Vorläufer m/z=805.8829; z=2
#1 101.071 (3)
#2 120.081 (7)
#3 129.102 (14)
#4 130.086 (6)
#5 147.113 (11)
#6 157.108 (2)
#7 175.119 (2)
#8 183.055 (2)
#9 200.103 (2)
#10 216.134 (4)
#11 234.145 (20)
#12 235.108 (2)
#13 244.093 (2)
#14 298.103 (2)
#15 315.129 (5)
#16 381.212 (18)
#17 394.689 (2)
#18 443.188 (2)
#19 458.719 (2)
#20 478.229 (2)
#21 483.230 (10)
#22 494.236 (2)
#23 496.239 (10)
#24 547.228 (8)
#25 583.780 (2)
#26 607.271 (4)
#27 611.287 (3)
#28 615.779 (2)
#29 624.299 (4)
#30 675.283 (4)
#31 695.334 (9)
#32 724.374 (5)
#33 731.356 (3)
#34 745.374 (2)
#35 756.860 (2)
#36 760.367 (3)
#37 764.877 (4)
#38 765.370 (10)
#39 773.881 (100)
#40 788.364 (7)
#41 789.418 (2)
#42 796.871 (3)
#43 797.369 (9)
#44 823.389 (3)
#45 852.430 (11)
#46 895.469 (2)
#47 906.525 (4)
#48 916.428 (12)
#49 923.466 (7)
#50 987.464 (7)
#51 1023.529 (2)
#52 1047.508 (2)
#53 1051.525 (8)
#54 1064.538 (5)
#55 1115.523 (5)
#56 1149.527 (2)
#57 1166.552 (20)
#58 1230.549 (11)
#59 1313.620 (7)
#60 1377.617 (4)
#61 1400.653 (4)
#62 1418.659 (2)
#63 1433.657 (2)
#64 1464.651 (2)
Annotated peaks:
  773.881 parent-CH4SO++
  234.145 y_2
  1166.552 b_10-CH4SO
  381.212 y_3
  129.102 y_1-H2O
  916.428 b_7
  147.113 y_1
  852.430 b_7-CH4SO
  1230.549 b_10
  496.239 y_4
  483.230 b_4-CH4SO
  695.334 y_6
  797.369 parent-NH3++
  547.228 b_4
  1051.525 b_9-CH4SO
  120.081 immonium F
  788.364 b_6
  923.466 b_8-CH4SO
  987.464 b_8
  1313.620 b_11-CH4SO
  130.086 y_1-NH3
  724.374 b_6-CH4SO
  1115.523 b_9
  1064.538 y_9
  315.129 internal AQD
  675.283 b_5
  624.299 y_5
  216.134 y_2-H2O
  1400.653 b_12-CH4SO
  607.271 y_5-NH3
  1377.617 b_11
  796.871 parent-H2O++
  611.287 b_5-CH4SO
  823.389 y_7
  101.071 immonium Q
  1464.651 b_12
  458.719 b_7++
  244.093 internal QD
  1047.508 y_9-NH3
  494.236 b_8++
  615.779 b_10++
  200.103 internal QA
  235.108 internal FS
  478.229 y_4-H2O
  394.689 b_6++
  443.188 internal QAQD
Leading candidate: RM[+15.9949]QDQLQAQDFSK
Certainty: very strong
Next best: none found
Species: Homo sapiens; Measured neutral mass: 1609.751 Da

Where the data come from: The sample originates from Homo sapiens. Sample details: material: right atrium biopsy; clinical group: mitral valve regurgitation; fraction: 2. Digested with trypsin. The instrument was Q Exactive, and the fragmentation method was HCD.